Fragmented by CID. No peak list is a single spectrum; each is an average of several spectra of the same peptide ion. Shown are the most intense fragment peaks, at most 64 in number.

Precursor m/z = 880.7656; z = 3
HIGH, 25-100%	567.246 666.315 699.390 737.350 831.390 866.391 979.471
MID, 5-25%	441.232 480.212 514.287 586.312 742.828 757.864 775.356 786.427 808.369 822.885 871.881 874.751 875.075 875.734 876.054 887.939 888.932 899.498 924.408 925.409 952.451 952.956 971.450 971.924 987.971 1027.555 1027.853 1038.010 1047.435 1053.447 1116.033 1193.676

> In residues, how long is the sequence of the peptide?
Residues: 24.

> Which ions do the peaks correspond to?
y_4 (480.212), y_5 (567.246), y_6 (666.315), y_7 (737.350), y_8 (866.391), y_9 (979.471), y_13 2+ (742.828), y_17 2+ (971.450), b_6 (586.312), b_7 (699.390), b_8 (786.427), b_9 (899.498), b_10 (1027.555), b_10 2+ (514.287), b_14 2+ (757.864), b_15 2+ (831.390), b_16 2+ (887.939), b_17 2+ (952.451), b_18 2+ (987.971), b_15-NH3 2+ (822.885), b_21-NH3 2+ (1116.033), precursor-H2O 3+ (874.751), precursor-NH3 3+ (875.075), b_17 2+ 13C (952.956)

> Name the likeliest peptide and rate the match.
KIDSAALSLQEEDNFLEAVSSMSR (confidence 99%)

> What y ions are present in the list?
y4, y5, y6, y7, y8, y9, y13 and y17.

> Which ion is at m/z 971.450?
Peak m/z 971.450 -> y_17 2+: the last 17 residues (SLQEEDNFLEAVSSMSR), charge 2+.

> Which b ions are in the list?
b6, b7, b8, b9, b10, b14, b15, b16, b17 and b18.